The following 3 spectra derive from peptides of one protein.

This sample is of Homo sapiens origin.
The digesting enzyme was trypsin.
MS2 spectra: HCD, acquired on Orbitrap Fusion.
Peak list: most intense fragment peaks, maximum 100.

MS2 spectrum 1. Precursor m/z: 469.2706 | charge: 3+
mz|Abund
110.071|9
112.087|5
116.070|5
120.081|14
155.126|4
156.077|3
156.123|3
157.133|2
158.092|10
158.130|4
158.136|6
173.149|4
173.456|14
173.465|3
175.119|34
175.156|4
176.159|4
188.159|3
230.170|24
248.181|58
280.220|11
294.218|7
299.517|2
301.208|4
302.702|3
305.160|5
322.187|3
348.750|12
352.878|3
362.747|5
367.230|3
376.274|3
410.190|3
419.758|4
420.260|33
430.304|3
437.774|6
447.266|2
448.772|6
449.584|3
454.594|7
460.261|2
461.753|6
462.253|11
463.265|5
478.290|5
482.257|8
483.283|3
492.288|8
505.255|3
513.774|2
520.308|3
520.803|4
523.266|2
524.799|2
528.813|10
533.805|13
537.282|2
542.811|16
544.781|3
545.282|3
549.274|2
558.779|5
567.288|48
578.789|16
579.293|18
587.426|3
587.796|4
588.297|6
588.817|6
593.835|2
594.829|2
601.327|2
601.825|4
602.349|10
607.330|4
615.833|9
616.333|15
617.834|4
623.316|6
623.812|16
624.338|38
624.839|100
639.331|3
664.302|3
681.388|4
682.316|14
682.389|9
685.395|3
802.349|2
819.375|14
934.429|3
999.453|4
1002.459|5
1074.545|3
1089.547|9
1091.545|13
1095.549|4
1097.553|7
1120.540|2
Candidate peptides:
- [TMT6plex]-K[TMT6plex]HDGSTFR, 99%
Matched peaks:
* 175.119 = y1
* 322.187 = y2
* 567.288 = y5
* 682.316 = y6
* 819.375 = y7
* 410.190 = y7^2
* 587.426 = b1
* 294.218 = b1^2
* 362.747 = b2^2
* 420.260 = b3^2
* 448.772 = b4^2
* 492.288 = b5^2
* 542.811 = b6^2
* 158.092 = y1-NH3
* 305.160 = y2-NH3
* 549.274 = y5-H2O
* 664.302 = y6-H2O
* 802.349 = y7-NH3
* 483.283 = b5-H2O^2
* 533.805 = b6-H2O^2
* 463.265 = parent-H2O^3
* 110.071 = H immonium
* 112.087 = R-NH3 immonium
* 120.081 = F immonium
* 230.170 = tag ion

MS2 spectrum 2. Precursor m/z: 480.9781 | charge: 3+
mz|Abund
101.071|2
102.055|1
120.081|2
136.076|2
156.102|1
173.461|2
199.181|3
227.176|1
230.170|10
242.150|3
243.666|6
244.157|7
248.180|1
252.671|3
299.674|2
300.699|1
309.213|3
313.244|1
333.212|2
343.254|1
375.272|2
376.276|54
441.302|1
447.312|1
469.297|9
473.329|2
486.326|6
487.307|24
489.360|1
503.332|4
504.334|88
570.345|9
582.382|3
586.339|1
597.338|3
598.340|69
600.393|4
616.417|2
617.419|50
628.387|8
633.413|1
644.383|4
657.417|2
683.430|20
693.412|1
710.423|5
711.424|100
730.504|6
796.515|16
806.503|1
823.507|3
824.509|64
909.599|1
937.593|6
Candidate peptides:
- [TMT6plex]-LVGEPVLGAK[TMT6plex], 99%
Matched peaks:
* 376.276 = y1
* 447.312 = y2
* 504.334 = y3
* 252.671 = y3^2
* 617.419 = y4
* 309.213 = y4^2
* 343.254 = b1
* 628.387 = b4
* 824.509 = b6
* 937.593 = b7
* 486.326 = y3-H2O
* 487.307 = y3-NH3
* 244.157 = y3-NH3^2
* 600.393 = y4-NH3
* 300.699 = y4-NH3^2
* 796.515 = y6-NH3
* 806.503 = b6-H2O
* 909.599 = a7
* 242.150 = LGA internal
* 102.055 = E immonium
* 230.170 = tag ion

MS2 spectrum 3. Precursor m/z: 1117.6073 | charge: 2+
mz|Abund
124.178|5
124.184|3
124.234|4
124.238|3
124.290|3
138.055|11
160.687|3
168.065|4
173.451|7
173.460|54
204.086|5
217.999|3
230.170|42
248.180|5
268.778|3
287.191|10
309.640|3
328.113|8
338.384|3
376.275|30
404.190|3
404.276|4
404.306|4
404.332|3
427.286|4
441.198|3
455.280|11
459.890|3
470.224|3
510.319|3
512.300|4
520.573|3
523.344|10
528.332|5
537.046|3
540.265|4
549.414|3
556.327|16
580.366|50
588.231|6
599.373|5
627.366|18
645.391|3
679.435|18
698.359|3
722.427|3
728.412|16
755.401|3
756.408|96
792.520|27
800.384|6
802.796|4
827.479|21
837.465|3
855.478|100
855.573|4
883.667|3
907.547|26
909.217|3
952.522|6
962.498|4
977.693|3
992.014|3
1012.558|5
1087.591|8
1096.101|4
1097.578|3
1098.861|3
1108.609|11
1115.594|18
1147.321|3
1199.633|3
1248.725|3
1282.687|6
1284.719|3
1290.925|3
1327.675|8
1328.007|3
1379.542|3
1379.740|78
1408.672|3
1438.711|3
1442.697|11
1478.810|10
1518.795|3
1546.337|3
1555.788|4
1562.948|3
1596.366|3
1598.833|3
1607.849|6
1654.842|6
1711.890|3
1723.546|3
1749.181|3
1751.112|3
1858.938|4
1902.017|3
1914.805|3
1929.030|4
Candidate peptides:
- [TMT6plex]-GPATAEVPYPDDLVGFK[TMT6plex], 99%
Matched peaks:
* 376.275 = y1
* 523.344 = y2
* 580.366 = y3
* 679.435 = y4
* 792.520 = y5
* 907.547 = y6
* 1282.687 = y9
* 1379.740 = y10
* 1478.810 = y11
* 1607.849 = y12
* 287.191 = b1
* 455.280 = b3
* 556.327 = b4
* 627.366 = b5
* 756.408 = b6
* 855.478 = b7
* 952.522 = b8
* 1115.594 = b9
* 1327.675 = b11
* 1442.697 = b12
* 1555.788 = b13
* 1654.842 = b14
* 1711.890 = b15
* 1858.938 = b16
* 837.465 = b7-H2O
* 1097.578 = b9-H2O
* 427.286 = a3
* 528.332 = a4
* 599.373 = a5
* 728.412 = a6
* 827.479 = a7
* 1087.591 = a9
* 1108.609 = parent-H2O^2
* 328.113 = PDD internal
* 441.198 = PDDL internal
* 470.224 = PATAE internal
* 540.265 = PDDLV internal
* 588.231 = PYPDD internal
* 230.170 = tag ion

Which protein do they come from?
Superkiller complex protein 2 (SKIC2, Q15477).

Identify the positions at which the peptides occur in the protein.
KHDGSTFR (683-690), GPATAEVPYPDDLVGFK (889-905), LVGEPVLGAK (1216-1225).

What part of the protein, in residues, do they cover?
Of 1246 residues, they cover 35 (3%).